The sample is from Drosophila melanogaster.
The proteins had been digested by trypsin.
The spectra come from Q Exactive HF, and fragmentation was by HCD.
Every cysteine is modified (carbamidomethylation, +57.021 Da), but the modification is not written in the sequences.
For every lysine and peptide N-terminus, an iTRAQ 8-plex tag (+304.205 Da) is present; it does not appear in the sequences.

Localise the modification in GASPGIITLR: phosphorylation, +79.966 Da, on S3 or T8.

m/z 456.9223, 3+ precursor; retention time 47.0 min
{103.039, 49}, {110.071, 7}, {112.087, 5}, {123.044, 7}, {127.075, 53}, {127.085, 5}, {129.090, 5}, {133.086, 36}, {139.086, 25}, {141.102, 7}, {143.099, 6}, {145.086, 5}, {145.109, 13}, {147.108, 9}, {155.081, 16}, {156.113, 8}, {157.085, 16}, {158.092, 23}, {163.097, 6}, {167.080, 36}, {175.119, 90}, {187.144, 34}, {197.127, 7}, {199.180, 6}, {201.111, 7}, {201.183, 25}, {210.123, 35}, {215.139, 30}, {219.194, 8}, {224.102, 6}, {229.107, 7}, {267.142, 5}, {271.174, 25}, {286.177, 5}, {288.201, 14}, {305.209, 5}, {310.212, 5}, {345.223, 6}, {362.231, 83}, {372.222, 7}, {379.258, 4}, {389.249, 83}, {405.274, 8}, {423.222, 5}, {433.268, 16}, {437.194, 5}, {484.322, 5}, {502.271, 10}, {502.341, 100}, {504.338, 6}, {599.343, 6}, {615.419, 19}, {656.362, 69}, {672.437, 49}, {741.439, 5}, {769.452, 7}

ion(s): y3 at 389.249, y4 at 502.341 and y6 at 672.437 | fits: S3 | does not fit: T8. Modified at S3: GAS[Phospho]PGIITLR.

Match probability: 0.99
Annotation: 502.34 y4, 175.12 y1, 362.23 b1, 389.25 y3, 656.36 b5-H3PO4, 672.44 y6, 187.14 internal IT-CO, 215.14 internal IT, 271.17 y2-NH3, 158.09 y1-NH3, 615.42 y5, 433.27 b2, 155.08 internal PG, 288.20 y2, 405.27 a2, 769.45 b6-H3PO4, 372.22 y3-NH3, 197.13 internal IT-H2O, 599.34 b4-H3PO4, 305.21 cleaved tag, 127.09 internal PG-CO, 112.09 Imm-R-NH3, 484.32 y4-H2O